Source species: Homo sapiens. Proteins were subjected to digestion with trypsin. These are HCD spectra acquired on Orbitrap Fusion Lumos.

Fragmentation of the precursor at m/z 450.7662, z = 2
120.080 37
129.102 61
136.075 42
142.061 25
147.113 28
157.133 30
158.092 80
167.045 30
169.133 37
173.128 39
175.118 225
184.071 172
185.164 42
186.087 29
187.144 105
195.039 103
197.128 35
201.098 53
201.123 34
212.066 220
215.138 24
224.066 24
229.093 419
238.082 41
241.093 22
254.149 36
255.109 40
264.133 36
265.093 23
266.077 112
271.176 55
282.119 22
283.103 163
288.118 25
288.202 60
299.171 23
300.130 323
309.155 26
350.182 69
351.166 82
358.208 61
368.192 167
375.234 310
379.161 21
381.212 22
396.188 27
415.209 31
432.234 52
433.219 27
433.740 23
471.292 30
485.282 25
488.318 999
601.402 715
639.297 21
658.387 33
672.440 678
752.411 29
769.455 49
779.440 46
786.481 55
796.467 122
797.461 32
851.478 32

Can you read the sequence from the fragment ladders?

From precursor m/z 450.7662 and charge 2+, the neutral mass comes to 899.518 Da.

The y ladder begins at 19.018 (water plus a proton) and is read from the C-terminus:
y1 175.118: +156.100 = R
y2 288.202: +113.084 = L/I
y3 375.234: +87.032 = S
y4 488.318: +113.084 = L/I
y5 601.402: +113.084 = L/I
y6 672.440: +71.038 = A
y7 786.481: +114.041 = N
Final y -> MH+: 114.04 = N

Starting from a proton (1.007), the b series reads from the N-terminus:
b2 229.093: +228.086 = a gap consistent with M + P, or N + N
b3 300.130: +71.037 = A

The spectrum matches NNAIISLR, whose calculated mass is 899.519 Da. Telling L from I takes more than these masses.

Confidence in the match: firm, 99%
Assignments: 175.118 is y1; 288.202 is y2; 375.234 is y3; 488.318 is y4; 601.402 is y5; 672.440 is y6; 786.481 is y7; 229.093 is b2; 300.130 is b3; 158.092 is y1-NH3; 271.176 is y2-NH3; 358.208 is y3-NH3; 471.292 is y4-NH3; 769.455 is y7-NH3; 212.066 is b2-NH3; 282.119 is b3-H2O; 283.103 is b3-NH3; 396.188 is b4-NH3; 201.098 is a2; 173.128 is IS-CO internal; 186.087 is NA internal; 201.123 is IS internal; 299.171 is NAI internal